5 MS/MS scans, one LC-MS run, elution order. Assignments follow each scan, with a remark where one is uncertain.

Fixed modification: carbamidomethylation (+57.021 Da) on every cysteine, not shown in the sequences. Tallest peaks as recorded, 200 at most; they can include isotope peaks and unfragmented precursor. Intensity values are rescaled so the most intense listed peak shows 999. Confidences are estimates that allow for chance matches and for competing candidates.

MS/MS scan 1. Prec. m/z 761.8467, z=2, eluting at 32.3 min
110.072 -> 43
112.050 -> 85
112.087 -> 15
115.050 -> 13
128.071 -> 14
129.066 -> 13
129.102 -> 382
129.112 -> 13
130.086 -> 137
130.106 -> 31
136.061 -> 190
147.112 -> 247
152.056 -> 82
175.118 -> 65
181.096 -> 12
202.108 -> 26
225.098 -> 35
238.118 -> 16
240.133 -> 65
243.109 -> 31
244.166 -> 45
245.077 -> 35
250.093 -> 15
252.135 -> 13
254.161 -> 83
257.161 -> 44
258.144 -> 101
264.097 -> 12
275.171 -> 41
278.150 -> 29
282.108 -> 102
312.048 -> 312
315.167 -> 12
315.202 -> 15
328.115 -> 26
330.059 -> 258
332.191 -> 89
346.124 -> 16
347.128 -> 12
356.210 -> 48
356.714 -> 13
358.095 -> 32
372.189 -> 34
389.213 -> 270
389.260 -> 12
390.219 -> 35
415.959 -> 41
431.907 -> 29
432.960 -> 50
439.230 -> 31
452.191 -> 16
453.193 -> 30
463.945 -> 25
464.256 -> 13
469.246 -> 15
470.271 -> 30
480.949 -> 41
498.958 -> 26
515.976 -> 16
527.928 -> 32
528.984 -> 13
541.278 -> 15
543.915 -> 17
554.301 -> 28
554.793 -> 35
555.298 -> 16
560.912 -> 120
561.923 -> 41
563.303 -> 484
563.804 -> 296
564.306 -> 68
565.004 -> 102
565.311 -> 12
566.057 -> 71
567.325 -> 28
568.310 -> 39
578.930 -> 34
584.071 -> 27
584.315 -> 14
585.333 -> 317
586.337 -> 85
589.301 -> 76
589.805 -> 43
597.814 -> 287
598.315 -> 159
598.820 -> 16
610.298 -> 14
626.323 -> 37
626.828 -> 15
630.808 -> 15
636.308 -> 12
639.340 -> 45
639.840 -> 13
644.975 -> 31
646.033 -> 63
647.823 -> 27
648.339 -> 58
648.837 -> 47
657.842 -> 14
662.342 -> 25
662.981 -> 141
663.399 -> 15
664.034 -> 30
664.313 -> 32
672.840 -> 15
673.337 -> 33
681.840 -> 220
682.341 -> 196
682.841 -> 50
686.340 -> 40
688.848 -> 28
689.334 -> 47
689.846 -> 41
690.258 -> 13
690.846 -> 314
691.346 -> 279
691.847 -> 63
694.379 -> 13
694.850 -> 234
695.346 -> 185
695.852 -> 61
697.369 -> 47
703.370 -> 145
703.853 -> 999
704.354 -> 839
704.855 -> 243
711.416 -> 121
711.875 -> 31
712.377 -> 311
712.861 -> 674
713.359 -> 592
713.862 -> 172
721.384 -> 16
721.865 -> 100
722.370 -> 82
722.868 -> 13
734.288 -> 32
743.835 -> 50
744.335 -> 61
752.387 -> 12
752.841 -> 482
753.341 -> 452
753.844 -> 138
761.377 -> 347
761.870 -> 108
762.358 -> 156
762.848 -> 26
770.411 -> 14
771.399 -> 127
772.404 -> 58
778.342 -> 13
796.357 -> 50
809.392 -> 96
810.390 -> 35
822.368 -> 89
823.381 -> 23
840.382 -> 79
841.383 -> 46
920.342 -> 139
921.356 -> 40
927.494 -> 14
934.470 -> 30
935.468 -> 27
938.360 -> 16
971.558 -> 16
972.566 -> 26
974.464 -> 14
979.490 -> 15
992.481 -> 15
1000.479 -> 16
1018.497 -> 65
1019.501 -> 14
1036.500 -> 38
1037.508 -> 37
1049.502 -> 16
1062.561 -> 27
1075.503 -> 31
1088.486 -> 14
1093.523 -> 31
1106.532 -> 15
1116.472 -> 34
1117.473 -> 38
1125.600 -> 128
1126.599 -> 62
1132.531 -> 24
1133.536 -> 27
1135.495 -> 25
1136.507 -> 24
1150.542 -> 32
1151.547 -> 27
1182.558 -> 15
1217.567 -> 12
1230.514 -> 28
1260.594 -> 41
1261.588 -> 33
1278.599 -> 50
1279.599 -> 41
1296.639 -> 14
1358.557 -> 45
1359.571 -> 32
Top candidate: ETS[+79.9663]PTRGEPVGGQK
Estimated probability: 98%
Matched peaks: 147.11 y1, 275.17 y2, 332.19 y3, 389.21 y4, 585.33 y6, 771.40 y8, 927.49 y9, 464.26 y9 2+, 1125.60 y11, 563.30 y11 2+, 938.36 b8, 129.10 y1-H2O, 130.09 y1-NH3, 257.16 y2-H2O, 258.14 y2-NH3, 315.17 y3-NH3, 372.19 y4-NH3, 568.31 y6-NH3, 554.30 y11-H2O 2+, 554.79 y11-NH3 2+, 597.81 y12-H3PO4 2+, 648.34 y13-H3PO4 2+, 734.29 b6-H2O, 840.38 b8-H3PO4, 920.34 b8-H2O, 1036.50 b10-H3PO4, 1116.47 b10-H2O, 1093.52 b11-H3PO4, 1150.54 b12-H3PO4, 1230.51 b12-H2O, 1278.60 b13-H3PO4, 712.86 precursor-H3PO4 2+, 752.84 precursor-H2O 2+, 243.11 GGQ internal, 439.23 PVGGQ internal, 112.09 R-NH3 immonium, 129.11 R immonium, 130.11 y1-H2O isotope, 390.22 y4 isotope, 555.30 y11-NH3 2+ isotope, 563.80 y11 2+ isotope, 564.31 y11 2+ 2nd isotope, 586.34 y6 isotope, 598.32 y12-H3PO4 2+ isotope, 598.82 y12-H3PO4 2+ 2nd isotope, 648.84 y13-H3PO4 2+ isotope, 713.36 precursor-H3PO4 2+ isotope, 713.86 precursor-H3PO4 2+ 2nd isotope, 753.34 precursor-H2O 2+ isotope, 753.84 precursor-H2O 2+ 2nd isotope, 772.40 y8 isotope, 841.38 b8-H3PO4 isotope, 1037.51 b10-H3PO4 isotope, 1117.47 b10-H2O isotope, 1126.60 y11 isotope, 1151.55 b12-H3PO4 isotope, 1279.60 b13-H3PO4 isotope

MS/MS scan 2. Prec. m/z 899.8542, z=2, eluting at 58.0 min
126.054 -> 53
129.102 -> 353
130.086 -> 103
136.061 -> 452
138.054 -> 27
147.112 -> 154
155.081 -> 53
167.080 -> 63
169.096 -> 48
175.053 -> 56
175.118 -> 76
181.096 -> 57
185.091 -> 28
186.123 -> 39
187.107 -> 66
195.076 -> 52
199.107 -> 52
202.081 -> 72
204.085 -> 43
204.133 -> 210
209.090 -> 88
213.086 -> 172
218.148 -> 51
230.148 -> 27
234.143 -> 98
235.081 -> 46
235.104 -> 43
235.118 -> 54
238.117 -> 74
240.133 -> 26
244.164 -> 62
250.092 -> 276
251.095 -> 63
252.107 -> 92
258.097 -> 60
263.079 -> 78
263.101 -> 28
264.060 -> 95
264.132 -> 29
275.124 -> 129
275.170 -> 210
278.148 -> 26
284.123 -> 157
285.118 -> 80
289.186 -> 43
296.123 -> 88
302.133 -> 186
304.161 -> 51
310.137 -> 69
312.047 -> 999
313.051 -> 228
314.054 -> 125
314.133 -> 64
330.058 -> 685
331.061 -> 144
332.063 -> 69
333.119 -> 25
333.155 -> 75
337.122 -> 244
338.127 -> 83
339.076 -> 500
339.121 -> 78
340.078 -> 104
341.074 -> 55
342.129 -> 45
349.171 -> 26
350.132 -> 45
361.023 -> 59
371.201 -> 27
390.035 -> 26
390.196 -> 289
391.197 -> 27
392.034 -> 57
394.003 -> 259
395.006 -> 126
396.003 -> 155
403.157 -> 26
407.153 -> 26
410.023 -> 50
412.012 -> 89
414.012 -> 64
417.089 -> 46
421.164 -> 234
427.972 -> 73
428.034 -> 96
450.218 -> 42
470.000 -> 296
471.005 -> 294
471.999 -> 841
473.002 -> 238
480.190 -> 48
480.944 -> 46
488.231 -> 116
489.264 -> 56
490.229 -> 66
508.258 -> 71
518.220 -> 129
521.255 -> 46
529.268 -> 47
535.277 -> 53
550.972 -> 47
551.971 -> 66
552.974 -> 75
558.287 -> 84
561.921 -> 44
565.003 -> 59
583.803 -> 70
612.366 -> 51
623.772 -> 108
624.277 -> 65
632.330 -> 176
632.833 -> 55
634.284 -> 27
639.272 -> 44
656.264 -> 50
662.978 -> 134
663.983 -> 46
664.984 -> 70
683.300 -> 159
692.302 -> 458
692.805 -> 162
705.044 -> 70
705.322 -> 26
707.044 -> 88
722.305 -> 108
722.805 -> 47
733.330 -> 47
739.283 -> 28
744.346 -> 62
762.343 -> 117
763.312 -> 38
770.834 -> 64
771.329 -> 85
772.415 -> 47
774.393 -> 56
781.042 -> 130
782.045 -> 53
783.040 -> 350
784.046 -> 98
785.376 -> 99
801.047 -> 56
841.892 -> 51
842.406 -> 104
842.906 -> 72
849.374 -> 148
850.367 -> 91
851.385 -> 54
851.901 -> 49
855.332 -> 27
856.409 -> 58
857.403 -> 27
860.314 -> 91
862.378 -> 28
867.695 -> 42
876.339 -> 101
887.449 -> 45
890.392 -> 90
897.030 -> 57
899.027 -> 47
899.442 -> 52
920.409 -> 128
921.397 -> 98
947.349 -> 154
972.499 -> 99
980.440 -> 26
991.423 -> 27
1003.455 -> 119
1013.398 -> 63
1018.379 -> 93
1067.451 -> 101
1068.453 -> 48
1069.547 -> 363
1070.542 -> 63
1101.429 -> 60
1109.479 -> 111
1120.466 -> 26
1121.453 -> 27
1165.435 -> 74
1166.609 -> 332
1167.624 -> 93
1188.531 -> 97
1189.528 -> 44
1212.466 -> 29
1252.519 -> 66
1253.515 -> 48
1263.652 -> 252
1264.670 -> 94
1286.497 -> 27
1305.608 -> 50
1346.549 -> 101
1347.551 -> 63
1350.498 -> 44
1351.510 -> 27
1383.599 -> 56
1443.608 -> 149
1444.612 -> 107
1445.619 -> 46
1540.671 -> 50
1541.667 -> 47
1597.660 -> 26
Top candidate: VSDFGQM[+15.9949]ASGM[+15.9949]S[+79.9663]VDAGK
Estimated probability: 98%
Matched peaks: 147.11 y1, 204.13 y2, 275.17 y3, 390.20 y4, 489.26 y5, 656.26 y6, 860.31 y8, 947.35 y9, 1018.38 y10, 1350.50 y13, 187.11 b2, 302.13 b3, 634.28 b6, 129.10 y1-H2O, 130.09 y1-NH3, 186.12 y2-H2O, 558.29 y6-H3PO4, 705.32 y7-H3PO4, 762.34 y8-H3PO4, 849.37 y9-H3PO4, 920.41 y10-H3PO4, 1067.45 y11-H3PO4, 1101.43 y11-CH4SO, 1252.52 y13-H3PO4, 1286.50 y13-CH4SO, 169.10 b2-H2O, 284.12 b3-H2O, 1212.47 b12-H3PO4, 391.20 y4 isotope, 1068.45 y11-H3PO4 isotope, 1253.52 y13-H3PO4 isotope, 1351.51 y13 isotope

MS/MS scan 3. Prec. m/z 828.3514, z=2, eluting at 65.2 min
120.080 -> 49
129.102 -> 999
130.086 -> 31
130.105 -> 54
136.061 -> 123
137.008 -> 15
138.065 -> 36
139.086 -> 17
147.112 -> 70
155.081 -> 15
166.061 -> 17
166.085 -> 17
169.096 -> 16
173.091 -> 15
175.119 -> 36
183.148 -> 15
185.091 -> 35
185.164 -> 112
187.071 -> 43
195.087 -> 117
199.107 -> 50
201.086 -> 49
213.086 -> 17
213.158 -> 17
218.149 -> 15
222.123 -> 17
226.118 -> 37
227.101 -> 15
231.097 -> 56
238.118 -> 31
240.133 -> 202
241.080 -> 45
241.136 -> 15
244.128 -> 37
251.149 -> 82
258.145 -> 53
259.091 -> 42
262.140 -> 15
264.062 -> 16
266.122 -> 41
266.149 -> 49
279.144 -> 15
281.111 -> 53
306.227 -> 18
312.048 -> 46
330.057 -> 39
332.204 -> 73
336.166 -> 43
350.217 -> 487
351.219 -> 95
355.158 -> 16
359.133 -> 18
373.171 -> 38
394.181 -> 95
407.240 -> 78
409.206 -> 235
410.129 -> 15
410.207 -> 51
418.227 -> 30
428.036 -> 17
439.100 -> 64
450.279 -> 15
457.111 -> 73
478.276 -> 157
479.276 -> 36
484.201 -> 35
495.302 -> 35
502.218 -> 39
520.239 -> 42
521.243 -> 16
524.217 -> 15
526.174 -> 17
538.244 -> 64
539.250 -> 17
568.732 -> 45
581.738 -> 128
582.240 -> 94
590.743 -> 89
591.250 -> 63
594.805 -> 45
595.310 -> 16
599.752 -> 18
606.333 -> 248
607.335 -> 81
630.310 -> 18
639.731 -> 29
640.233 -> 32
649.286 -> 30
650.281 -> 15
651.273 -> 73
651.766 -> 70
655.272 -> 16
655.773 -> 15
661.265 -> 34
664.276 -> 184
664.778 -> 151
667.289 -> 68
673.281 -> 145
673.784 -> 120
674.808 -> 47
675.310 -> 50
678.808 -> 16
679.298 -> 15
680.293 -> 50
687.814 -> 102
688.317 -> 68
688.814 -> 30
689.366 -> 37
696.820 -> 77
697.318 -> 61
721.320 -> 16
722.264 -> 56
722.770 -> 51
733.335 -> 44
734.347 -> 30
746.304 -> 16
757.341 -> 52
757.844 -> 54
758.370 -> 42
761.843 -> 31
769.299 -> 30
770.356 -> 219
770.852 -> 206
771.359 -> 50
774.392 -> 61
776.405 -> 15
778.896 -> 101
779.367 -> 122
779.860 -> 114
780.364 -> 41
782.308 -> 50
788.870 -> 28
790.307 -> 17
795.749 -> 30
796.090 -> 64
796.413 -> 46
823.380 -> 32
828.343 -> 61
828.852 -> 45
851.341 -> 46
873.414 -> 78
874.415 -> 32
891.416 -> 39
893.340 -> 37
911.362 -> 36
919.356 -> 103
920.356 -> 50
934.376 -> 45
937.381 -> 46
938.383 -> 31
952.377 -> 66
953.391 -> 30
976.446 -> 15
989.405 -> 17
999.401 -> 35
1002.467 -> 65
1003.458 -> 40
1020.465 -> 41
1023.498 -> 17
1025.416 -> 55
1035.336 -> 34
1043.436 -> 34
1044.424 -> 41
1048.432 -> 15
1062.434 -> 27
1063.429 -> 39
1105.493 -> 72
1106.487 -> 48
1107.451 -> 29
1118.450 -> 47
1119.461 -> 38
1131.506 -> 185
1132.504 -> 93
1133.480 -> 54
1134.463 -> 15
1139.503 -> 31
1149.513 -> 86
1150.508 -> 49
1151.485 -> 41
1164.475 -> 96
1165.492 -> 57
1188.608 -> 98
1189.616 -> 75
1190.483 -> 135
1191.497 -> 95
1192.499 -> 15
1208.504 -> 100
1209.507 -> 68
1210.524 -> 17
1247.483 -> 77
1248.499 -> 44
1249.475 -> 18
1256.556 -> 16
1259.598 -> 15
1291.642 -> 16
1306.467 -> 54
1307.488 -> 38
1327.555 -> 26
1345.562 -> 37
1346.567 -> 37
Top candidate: VLHGAQTS[+79.9663]DEEKDF
Estimated probability: 85%
Runners-up: VLHGAQT[+79.9663]SDEEKDF (prob. 10%)
Positional isomers that this scan does not fully resolve.
Matched peaks for the first candidate: 166.09 y1, 281.11 y2, 409.21 y3, 538.24 y4, 667.29 y5, 782.31 y6, 1249.48 y10, 1306.47 y11, 722.26 y12 2+, 213.16 b2, 350.22 b3, 407.24 b4, 478.28 b5, 606.33 b6, 989.41 b9, 1118.45 b10, 1247.48 b11, 520.24 y4-H2O, 649.29 y5-H2O, 851.34 y7-H3PO4, 952.38 y8-H3PO4, 1151.49 y10-H3PO4, 1208.50 y11-H3PO4, 1345.56 y12-H3PO4, 673.28 y12-H3PO4 2+, 332.20 b3-H2O, 689.37 b7-H2O, 776.41 b8-H3PO4, 891.42 b9-H3PO4, 1020.47 b10-H3PO4, 1149.51 b11-H3PO4, 679.30 b12-H2O 2+, 696.82 b13-H3PO4 2+, 185.16 a2, 450.28 a5, 779.37 precursor-H3PO4 2+, 828.34 precursor 2+, 266.12 HGA internal, 355.16 EKD-H2O internal, 373.17 EKD internal, 394.18 HGAQ internal, 120.08 F immonium, 351.22 b3 isotope, 410.21 y3 isotope, 479.28 b5 isotope, 521.24 y4-H2O isotope, 539.25 y4 isotope, 607.34 b6 isotope, 673.78 y12-H3PO4 2+ isotope, 697.32 b13-H3PO4 2+ isotope, 722.77 y12 2+ isotope, 828.85 precursor 2+ isotope, 1119.46 b10 isotope, 1150.51 b11-H3PO4 isotope, 1209.51 y11-H3PO4 isotope, 1346.57 y12-H3PO4 isotope

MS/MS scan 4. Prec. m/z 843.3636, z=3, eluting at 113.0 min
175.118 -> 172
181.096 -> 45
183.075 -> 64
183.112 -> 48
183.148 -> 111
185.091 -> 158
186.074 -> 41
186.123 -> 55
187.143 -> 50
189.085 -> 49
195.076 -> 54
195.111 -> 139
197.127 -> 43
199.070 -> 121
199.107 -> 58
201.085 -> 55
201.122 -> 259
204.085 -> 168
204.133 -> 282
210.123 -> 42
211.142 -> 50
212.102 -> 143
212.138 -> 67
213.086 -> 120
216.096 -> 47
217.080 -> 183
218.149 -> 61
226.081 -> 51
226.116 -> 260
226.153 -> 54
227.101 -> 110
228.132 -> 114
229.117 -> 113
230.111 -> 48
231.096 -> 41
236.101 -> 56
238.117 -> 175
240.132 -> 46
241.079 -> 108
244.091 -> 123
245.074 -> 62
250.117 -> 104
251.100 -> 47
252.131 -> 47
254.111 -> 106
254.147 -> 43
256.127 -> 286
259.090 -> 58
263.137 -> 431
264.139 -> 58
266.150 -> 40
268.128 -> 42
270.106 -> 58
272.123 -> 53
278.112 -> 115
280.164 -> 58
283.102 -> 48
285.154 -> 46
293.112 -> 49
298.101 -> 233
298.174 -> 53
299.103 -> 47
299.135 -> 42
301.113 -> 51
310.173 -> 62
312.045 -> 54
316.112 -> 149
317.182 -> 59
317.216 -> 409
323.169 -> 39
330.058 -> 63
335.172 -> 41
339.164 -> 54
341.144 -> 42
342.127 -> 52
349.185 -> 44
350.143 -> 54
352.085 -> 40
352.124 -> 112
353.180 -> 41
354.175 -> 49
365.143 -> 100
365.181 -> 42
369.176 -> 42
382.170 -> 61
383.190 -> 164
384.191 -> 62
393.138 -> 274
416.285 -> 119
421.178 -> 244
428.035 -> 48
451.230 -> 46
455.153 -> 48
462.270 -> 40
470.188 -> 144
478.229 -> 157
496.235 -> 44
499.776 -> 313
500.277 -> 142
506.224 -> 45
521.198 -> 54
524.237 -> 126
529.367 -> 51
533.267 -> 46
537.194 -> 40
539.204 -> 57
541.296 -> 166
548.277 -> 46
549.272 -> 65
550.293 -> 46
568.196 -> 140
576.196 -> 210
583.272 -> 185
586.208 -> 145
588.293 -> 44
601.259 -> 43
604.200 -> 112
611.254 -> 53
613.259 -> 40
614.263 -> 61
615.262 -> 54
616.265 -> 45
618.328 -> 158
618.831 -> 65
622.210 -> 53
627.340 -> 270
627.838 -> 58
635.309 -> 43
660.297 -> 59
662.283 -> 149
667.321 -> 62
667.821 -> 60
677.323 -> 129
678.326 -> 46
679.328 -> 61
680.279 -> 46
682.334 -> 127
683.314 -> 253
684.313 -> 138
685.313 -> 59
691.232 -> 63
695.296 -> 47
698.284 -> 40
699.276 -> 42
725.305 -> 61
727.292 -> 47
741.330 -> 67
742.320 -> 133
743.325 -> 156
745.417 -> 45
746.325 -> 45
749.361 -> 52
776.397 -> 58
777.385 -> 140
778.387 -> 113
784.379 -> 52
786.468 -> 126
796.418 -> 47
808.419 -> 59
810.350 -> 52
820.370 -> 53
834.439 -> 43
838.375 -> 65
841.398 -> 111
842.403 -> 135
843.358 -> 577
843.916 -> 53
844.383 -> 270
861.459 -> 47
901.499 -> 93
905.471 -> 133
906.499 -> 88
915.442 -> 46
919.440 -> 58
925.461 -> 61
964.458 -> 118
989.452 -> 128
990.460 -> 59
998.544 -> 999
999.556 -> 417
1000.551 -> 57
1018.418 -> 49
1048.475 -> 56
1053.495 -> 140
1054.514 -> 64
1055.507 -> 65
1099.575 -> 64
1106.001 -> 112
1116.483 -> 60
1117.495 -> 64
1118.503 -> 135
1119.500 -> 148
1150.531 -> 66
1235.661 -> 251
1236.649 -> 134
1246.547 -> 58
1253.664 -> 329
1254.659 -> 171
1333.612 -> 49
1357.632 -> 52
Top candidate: EDS[+79.9663]PLSS[+79.9663]PSSQPGTPDEQLVLGK
Estimated probability: 35%
Runners-up: EDS[+79.9663]PLS[+79.9663]SPSSQPGTPDEQLVLGK (prob. 15%); EDS[+79.9663]PLSSPS[+79.9663]SQPGTPDEQLVLGK (prob. 15%); EDS[+79.9663]PLSSPSS[+79.9663]QPGTPDEQLVLGK (prob. 10%)
Positional isomers that this scan does not fully resolve.
Matched peaks for the first candidate: 204.13 y2, 317.22 y3, 416.29 y4, 529.37 y5, 786.47 y7, 901.50 y8, 998.54 y9, 499.78 y9 2+, 550.29 y10 2+, 1253.66 y12, 627.34 y12 2+, 245.07 b2, 622.21 b5, 186.12 y2-H2O, 541.30 y10-H2O 2+, 1235.66 y12-H2O, 1236.65 y12-NH3, 618.33 y12-H2O 2+, 524.24 b5-H3PO4, 604.20 b5-H2O, 691.23 b6-H2O, 217.08 a2, 843.36 precursor 3+, 238.12 PGT-H2O internal, 254.11 PSS-H2O internal, 256.13 PGT internal, 272.12 PSS internal, 280.16 PLS-H2O internal, 298.17 PLS internal, 342.13 PDE internal, 353.18 PGTP internal, 470.19 PDEQ internal, 583.27 PDEQL internal, 682.33 PDEQLV internal, 500.28 y9 2+ isotope, 618.83 y12-H2O 2+ isotope, 627.84 y12 2+ isotope, 1254.66 y12 isotope

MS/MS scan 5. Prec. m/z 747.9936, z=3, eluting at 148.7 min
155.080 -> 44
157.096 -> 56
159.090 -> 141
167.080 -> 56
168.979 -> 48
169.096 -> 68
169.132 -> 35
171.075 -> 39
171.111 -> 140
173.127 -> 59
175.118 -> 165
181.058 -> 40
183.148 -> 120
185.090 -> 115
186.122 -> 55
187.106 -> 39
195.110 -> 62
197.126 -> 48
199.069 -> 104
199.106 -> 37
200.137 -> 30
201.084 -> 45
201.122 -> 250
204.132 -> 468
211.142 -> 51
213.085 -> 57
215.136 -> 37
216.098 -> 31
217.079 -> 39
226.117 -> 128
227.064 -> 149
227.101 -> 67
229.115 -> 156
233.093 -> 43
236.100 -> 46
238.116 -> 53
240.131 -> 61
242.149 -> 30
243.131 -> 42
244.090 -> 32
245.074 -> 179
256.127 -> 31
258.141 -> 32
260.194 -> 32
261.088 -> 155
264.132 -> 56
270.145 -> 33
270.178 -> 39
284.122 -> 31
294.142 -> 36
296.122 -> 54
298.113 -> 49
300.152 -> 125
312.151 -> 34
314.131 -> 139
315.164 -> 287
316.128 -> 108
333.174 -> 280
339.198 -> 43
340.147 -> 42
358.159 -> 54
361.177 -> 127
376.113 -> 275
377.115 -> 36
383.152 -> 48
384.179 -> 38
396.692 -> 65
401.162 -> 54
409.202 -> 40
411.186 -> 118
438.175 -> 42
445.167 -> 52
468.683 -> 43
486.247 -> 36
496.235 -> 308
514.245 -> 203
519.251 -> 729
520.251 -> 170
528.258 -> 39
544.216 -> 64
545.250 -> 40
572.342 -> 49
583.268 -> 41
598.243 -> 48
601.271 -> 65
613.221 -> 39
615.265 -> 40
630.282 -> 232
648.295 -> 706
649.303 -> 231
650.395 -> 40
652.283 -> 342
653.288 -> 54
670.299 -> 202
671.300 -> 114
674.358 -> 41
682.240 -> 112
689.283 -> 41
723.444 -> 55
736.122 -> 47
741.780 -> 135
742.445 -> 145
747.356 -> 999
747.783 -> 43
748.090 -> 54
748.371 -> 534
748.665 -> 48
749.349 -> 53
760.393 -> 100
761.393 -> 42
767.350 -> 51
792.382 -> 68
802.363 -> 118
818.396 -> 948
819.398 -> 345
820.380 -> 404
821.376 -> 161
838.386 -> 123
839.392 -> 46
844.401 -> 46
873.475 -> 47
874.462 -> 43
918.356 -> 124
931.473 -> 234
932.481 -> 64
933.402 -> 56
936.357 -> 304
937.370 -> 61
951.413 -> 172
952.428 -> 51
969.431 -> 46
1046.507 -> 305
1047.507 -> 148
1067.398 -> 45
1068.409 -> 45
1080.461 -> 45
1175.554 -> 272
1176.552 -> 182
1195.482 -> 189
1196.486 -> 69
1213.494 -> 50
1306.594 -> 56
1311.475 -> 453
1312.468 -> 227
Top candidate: SPESLSS[+79.9663]PAMEDLAVEWEGK
Estimated probability: 90%
Runners-up: SPESLS[+79.9663]SPAMEDLAVEWEGK (prob. 5%)
Positional isomers that this scan does not fully resolve.
Matched peaks for the first candidate: 204.13 y2, 333.17 y3, 519.25 y4, 648.30 y5, 818.40 y7, 931.47 y8, 1046.51 y9, 1175.55 y10, 1306.59 y11, 185.09 b2, 314.13 b3, 401.16 b4, 514.25 b5, 601.27 b6, 936.36 b9, 1067.40 b10, 1311.48 b12, 186.12 y2-H2O, 187.11 y2-NH3, 315.16 y3-H2O, 630.28 y5-H2O, 167.08 b2-H2O, 296.12 b3-H2O, 383.15 b4-H2O, 496.24 b5-H2O, 583.27 b6-H2O, 670.30 b7-H3PO4, 767.35 b8-H3PO4, 838.39 b9-H3PO4, 918.36 b9-H2O, 969.43 b10-H3PO4, 1213.49 b12-H3PO4, 157.10 a2, 169.10 PA internal, 171.11 AV internal, 173.13 SL-CO internal, 199.07 ES-H2O internal, 199.11 PE-CO internal, 201.12 SL internal, 217.08 ES internal, 227.06 ED-H2O internal, 227.10 PE internal, 229.12 DL internal, 233.09 ME-CO internal, 245.07 ED internal, 261.09 ME internal, 298.11 EW-H2O internal, 300.15 DLA internal, 316.13 EW internal, 340.15 EDL-H2O internal, 358.16 EDL internal, 376.11 MED internal, 445.17 EWE internal, 159.09 W immonium, 377.12 MED internal isotope, 520.25 y4 isotope, 649.30 y5 isotope, 671.30 b7-H3PO4 isotope, 819.40 y7 isotope, 839.39 b9-H3PO4 isotope, 932.48 y8 isotope, 1047.51 y9 isotope, 1068.41 b10 isotope, 1176.55 y10 isotope, 1312.47 b12 isotope

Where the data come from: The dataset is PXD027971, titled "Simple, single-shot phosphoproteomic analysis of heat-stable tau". Species in the dataset: Macaca mulatta and Rattus norvegicus. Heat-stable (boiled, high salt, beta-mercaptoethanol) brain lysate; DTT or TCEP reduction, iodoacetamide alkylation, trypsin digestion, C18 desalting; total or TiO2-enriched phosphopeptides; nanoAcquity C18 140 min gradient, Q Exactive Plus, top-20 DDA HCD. Proteolytic enzyme: trypsin.